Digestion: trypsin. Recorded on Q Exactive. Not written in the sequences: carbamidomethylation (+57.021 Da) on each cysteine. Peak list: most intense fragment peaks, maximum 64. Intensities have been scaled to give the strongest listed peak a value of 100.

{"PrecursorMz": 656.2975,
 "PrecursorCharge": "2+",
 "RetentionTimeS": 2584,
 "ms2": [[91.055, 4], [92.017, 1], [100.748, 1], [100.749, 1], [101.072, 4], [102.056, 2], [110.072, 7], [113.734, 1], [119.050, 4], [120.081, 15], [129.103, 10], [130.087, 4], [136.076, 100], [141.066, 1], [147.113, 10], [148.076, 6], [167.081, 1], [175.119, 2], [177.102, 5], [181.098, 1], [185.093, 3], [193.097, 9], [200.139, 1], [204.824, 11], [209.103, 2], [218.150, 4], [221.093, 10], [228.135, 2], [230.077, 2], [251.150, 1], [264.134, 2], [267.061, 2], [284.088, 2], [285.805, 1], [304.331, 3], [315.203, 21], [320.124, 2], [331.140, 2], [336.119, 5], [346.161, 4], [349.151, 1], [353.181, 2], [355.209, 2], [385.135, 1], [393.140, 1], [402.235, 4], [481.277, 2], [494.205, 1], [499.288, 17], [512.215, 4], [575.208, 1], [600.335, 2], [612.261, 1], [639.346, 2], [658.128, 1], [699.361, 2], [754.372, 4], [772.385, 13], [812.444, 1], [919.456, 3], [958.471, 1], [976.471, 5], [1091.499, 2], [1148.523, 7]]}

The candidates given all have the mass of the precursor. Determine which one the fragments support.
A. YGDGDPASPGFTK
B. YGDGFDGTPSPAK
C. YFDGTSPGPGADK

Option B, YGDGFDGTPSPAK. b and y ions matched: 8 for A, 14 for B and 2 for C.

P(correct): 99%
Peak assignments: 147.113 y1, 218.150 y2, 315.203 y3, 402.235 y4, 499.288 y5, 600.335 y6, 772.385 y8, 919.456 y9, 976.471 y10, 1091.499 y11, 1148.523 y12, 221.093 b2, 336.119 b3, 393.140 b4, 129.103 y1-H2O, 130.087 y1-NH3, 200.139 y2-H2O, 481.277 y5-H2O, 639.346 y7-H2O, 754.372 y8-H2O, 958.471 y10-H2O, 193.097 a2, 167.081 int. PS-H2O, 185.093 int. PS, 230.077 int. GDG, 320.124 int. DGF, 353.181 int. PSPA, 120.081 Imm-F, 136.076 Imm-Y